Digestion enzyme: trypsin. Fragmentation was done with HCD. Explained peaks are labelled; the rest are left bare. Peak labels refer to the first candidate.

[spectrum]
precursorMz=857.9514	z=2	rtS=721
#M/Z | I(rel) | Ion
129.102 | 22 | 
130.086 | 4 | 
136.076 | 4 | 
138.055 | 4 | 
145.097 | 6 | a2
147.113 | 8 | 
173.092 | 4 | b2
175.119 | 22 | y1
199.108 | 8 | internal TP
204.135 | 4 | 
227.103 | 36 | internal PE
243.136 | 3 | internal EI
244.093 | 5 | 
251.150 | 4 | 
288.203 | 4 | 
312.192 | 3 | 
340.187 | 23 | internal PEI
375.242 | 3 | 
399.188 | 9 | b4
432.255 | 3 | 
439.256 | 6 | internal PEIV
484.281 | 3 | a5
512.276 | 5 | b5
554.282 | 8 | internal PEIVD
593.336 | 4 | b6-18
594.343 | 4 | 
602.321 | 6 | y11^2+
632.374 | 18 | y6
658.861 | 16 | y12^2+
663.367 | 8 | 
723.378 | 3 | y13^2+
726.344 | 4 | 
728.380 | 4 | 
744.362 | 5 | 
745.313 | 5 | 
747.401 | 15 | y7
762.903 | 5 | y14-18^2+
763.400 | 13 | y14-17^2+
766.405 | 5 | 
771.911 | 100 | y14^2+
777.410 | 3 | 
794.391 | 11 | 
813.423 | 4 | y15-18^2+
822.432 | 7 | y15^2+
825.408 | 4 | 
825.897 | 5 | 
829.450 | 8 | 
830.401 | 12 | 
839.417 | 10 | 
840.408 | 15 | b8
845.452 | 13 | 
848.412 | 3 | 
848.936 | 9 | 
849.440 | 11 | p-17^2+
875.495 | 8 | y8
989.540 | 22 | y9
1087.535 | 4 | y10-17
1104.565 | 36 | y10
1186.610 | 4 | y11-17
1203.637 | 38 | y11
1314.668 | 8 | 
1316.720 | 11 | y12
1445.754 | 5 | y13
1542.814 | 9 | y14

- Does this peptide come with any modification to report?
  Modifications to report: none.

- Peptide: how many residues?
  16 residues long.

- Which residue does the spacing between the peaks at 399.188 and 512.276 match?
  A gap of 113.088 fits leucine or isoleucine (L/I), residue mass 113.084.

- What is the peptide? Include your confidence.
  ATPEIVDNKDGTVTVR (0.99)

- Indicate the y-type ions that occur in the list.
  y1, y6, y7, y8, y9, y10, y11, y12, y13, y14 and y15.

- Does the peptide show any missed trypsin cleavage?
  1 left uncut: after K9.